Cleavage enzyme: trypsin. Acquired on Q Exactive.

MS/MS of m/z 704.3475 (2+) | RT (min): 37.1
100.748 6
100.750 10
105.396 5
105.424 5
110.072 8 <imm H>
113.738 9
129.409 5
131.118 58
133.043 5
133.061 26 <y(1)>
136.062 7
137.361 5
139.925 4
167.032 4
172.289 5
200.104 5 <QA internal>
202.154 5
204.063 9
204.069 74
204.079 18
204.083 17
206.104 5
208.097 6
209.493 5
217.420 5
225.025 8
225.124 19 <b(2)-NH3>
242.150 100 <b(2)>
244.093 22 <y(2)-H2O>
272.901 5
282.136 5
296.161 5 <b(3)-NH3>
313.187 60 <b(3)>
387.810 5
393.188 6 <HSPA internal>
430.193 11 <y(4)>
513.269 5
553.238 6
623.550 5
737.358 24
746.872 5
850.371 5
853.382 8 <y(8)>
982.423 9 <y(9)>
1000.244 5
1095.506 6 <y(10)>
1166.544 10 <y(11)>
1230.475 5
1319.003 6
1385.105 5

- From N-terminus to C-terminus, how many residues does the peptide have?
  A total of 13 residues.

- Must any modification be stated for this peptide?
  No.

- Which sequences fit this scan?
  LQAIEAQHSPAEN
Reliability: 0.99
Other contenders: nothing close

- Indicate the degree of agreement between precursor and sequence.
  Against the calculated m/z of 704.3468, the error is +1.0 ppm.

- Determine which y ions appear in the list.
  y1, y4, y8, y9, y10 and y11.

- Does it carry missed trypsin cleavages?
  Missed cleavages: none.